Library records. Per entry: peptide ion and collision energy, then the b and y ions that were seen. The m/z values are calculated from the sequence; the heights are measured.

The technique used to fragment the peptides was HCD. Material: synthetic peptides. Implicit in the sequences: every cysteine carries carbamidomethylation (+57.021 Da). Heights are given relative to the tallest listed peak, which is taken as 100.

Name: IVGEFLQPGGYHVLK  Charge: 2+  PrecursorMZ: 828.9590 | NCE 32
[870.483, 100] "y8"
[213.160, 21] "b2"
[1111.626, 13] "y10"
[1444.758, 13] "y13"
[546.292, 11] "b5"
[1258.694, 10] "y11"
[270.181, 9] "b3"
[399.224, 9] "b4"
[496.324, 8] "y4"
[998.531, 7] "b10"
[998.542, 7] "y9"
[147.113, 7] "y1"
[773.430, 5] "y7"
[659.376, 4] "b6"
[659.388, 4] "y5"
[1298.653, 4] "b12"
[716.409, 4] "y6"
[787.435, 3] "b7"
[260.197, 3] "y2"
[772.417, 3] "y14 2+"
[359.265, 2] "y3"

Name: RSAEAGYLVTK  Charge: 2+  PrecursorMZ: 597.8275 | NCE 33
[248.160, 100] "y2"
[147.113, 73] "y1"
[848.426, 73] "b8"
[735.342, 61] "b7"
[947.495, 52] "b9"
[572.279, 28] "b6"
[347.229, 20] "y3"
[1048.542, 20] "b10"
[368.175, 16] "b7 2+"
[424.717, 11] "b8 2+"
[474.251, 9] "b9 2+"
[444.220, 9] "b4"
[524.775, 9] "b10 2+"

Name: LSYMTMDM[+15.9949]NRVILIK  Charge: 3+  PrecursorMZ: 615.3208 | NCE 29
[675.368, 100] "y11 2+"
[822.419, 96] "y13 2+"
[865.936, 90] "y14 2+"
[740.888, 83] "y12 2+"
[147.113, 51] "y1"
[201.123, 42] "b2"
[260.197, 42] "y2"
[624.844, 22] "y10 2+"
[373.281, 12] "y3"
[364.187, 6] "b3"
[501.810, 6] "y8 2+"
[559.324, 4] "y9 2+"
[486.365, 3] "y4"

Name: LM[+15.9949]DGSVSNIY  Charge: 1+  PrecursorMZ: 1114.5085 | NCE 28
[933.435, 100] "b9"
[820.351, 58] "b8"
[619.276, 40] "b6"
[520.207, 27] "b5"
[706.308, 20] "b7"
[261.127, 18] "b2"
[433.175, 17] "b4"
[376.154, 17] "b3"
[496.240, 5] "y4"
[854.389, 4] "y8"
[295.165, 3] "y2"
[409.208, 3] "y3"
[682.341, 2] "y6"
[1001.424, 2] "y9"
[595.309, 2] "y5"

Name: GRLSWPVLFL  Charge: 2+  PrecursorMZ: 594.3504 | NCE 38
[796.446, 100] "b7"
[909.531, 64] "b8"
[600.325, 57] "b5"
[279.170, 52] "y2"
[349.193, 34] "b6 2+"
[132.102, 8] "y1"
[414.246, 7] "b4"
[697.378, 7] "b6"
[1056.599, 4] "b9"
[398.727, 3] "b7 2+"
[300.666, 3] "b5 2+"
[214.130, 3] "b2"
[327.214, 2] "b3"
[392.254, 2] "y3"
[455.269, 1] "b8 2+"

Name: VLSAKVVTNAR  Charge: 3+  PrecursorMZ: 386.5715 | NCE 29
[560.315, 100] "y5"
[659.383, 97] "y6"
[461.247, 38] "y4"
[394.243, 26] "y7 2+"
[473.277, 23] "y9 2+"
[787.478, 17] "y7"
[529.819, 13] "y10 2+"
[213.160, 12] "b2"
[175.119, 9] "y1"
[360.199, 8] "y3"
[429.761, 7] "y8 2+"
[858.516, 6] "y8"
[499.324, 5] "b5"
[246.156, 3] "y2"
[945.548, 2] "y9"
[598.392, 2] "b6"
[330.195, 1] "y6 2+"

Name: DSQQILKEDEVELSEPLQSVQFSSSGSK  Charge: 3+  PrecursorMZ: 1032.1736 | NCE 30
[1351.685, 100] "y13"
[1013.490, 60] "y10"
[676.346, 38] "y13 2+"
[572.267, 37] "b5"
[827.389, 34] "y8"
[699.331, 34] "y7"
[1186.559, 32] "b10"
[1141.537, 31] "y21 2+"
[1141.548, 31] "y11"
[552.262, 30] "y6"
[926.458, 29] "y9"
[593.783, 25] "b10 2+"
[685.352, 24] "b6"
[459.183, 23] "b4"
[1285.627, 23] "b11"
[1414.670, 20] "b12"
[465.230, 16] "y5"
[378.198, 12] "y4"
[707.838, 12] "b12 2+"
[1057.516, 10] "b9"
[1254.632, 10] "y12"
[942.489, 10] "b8"
[643.317, 9] "b11 2+"
[1567.760, 8] "y15"
[291.166, 6] "y3"
[1480.728, 5] "y14"
[1743.828, 5] "b15"
[529.262, 5] "b9 2+"
[147.113, 4] "y1"
[571.278, 4] "y11 2+"
[1527.754, 4] "b13"
[764.380, 3] "b13 2+"
[234.145, 3] "y2"

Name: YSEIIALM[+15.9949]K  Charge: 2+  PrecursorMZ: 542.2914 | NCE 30
[478.269, 100] "y4"
[147.113, 89] "y1"
[591.353, 84] "y5"
[251.103, 79] "b2"
[920.512, 78] "y8"
[833.480, 70] "y7"
[704.438, 57] "y6"
[380.145, 46] "b3"
[294.148, 40] "y2"
[407.232, 35] "y3"
[606.313, 26] "b5"
[493.229, 23] "b4"

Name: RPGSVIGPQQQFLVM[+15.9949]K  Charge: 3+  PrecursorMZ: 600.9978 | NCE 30
[667.389, 100] "b7"
[610.367, 85] "b6"
[497.283, 51] "b5"
[653.369, 39] "y5"
[294.148, 36] "y2"
[892.500, 34] "b9"
[648.346, 34] "b12 2+"
[147.113, 30] "y1"
[781.428, 29] "y6"
[393.217, 28] "y3"
[567.802, 27] "y9 2+"
[596.313, 27] "y10 2+"
[909.486, 25] "y7"
[506.301, 20] "y4"
[510.783, 19] "b10 2+"
[574.812, 17] "b11 2+"
[334.198, 16] "b7 2+"
[446.754, 16] "b9 2+"
[1020.559, 14] "b10"
[519.276, 11] "y8 2+"
[704.888, 11] "b13 2+"
[382.724, 5] "b8 2+"

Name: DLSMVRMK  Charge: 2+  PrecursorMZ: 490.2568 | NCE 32
[751.395, 100] "y6"
[664.363, 28] "y5"
[533.323, 21] "y4"
[229.118, 20] "b2"
[376.201, 19] "y6 2+"
[434.254, 10] "y3"
[316.150, 7] "b3"
[432.743, 7] "y7 2+"
[147.113, 4] "y1"
[702.360, 3] "b6"
[278.153, 2] "y2"
[332.685, 2] "y5 2+"
[833.401, 2] "b7"

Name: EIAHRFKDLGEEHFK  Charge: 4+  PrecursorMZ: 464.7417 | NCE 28
[538.611, 100] "y13 3+"
[514.932, 33] "y12 3+"
[570.618, 22] "b14 3+"
[147.113, 19] "y1"
[294.181, 19] "y2"
[469.246, 16] "y11 3+"
[431.240, 14] "y3"
[280.645, 14] "y4 2+"
[216.124, 11] "y3 2+"
[576.306, 11] "y14 3+"
[560.283, 10] "y4"
[746.347, 10] "y6"
[430.219, 10] "y7 2+"
[243.134, 7] "b2"
[451.230, 7] "b4"
[373.677, 6] "y6 2+"
[625.314, 4] "y10 2+"
[689.325, 4] "y5"
[487.733, 4] "y8 2+"
[499.264, 3] "b8 2+"
[713.360, 3] "b12 2+"
[648.838, 3] "b11 2+"
[521.595, 3] "b13 3+"
[703.365, 2] "y11 2+"
[859.431, 2] "y7"
[441.751, 2] "b7 2+"
[417.212, 2] "y10 3+"
[584.317, 2] "b10 2+"
[551.780, 1] "y9 2+"
[974.458, 1] "y8"
[345.166, 1] "y5 2+"
[607.331, 1] "b5"
[771.894, 1] "y12 2+"
[287.148, 1] "y7 3+"
[314.171, 1] "b3"
[304.169, 1] "b5 2+"

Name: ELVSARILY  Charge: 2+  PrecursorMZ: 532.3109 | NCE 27
[722.420, 100] "y6"
[821.488, 62] "y7"
[243.134, 34] "b2"
[182.081, 21] "y1"
[635.388, 18] "y5"
[295.165, 9] "y2"
[564.350, 8] "y4"
[769.457, 7] "b7"
[882.541, 7] "b8"
[411.248, 5] "y7 2+"
[342.202, 3] "b3"
[656.373, 2] "b6"
[934.572, 1] "y8"
[361.713, 1] "y6 2+"
[385.232, 1] "b7 2+"
[429.234, 1] "b4"
[328.690, 1] "b6 2+"
[408.249, 1] "y3"
[467.790, 1] "y8 2+"

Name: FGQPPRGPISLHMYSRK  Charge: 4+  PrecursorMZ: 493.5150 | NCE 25
[546.968, 100] "y14 3+"
[608.661, 92] "y16 3+"
[589.654, 19] "y15 3+"
[333.156, 9] "b3"
[205.097, 8] "b2"
[684.350, 7] "y5"
[429.903, 5] "b12 3+"
[411.208, 5] "y6 2+"
[553.309, 4] "y4"
[819.948, 4] "y14 2+"
[514.617, 3] "y13 3+"
[147.113, 2] "y1"
[430.233, 2] "y11 3+"
[644.845, 1] "y11 2+"
[821.409, 1] "y6"
[473.584, 1] "b13 3+"
[644.352, 1] "b12 2+"
[342.679, 1] "y5 2+"
[511.266, 1] "y8 2+"
[482.266, 1] "y12 3+"
[467.750, 1] "y7 2+"
[475.764, 1] "b9 2+"
[390.246, 1] "y3"

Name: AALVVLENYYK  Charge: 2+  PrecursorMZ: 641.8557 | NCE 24
[928.477, 100] "y7"
[256.166, 89] "b3"
[829.409, 58] "y6"
[355.234, 55] "b4"
[1027.546, 35] "y8"
[716.325, 29] "y5"
[454.302, 20] "b5"
[143.081, 11] "b2"
[587.282, 11] "y4"
[147.113, 10] "y1"
[310.176, 8] "y2"
[570.819, 6] "y9 2+"
[1140.630, 6] "y9"
[567.386, 6] "b6"
[473.239, 4] "y3"
[464.742, 3] "y7 2+"
[514.277, 3] "y8 2+"
[973.535, 2] "b9"
[696.429, 1] "b7"
[810.472, 1] "b8"
[1211.667, 1] "y10"
[1136.599, 1] "b10"
[415.208, 1] "y6 2+"
[606.337, 1] "y10 2+"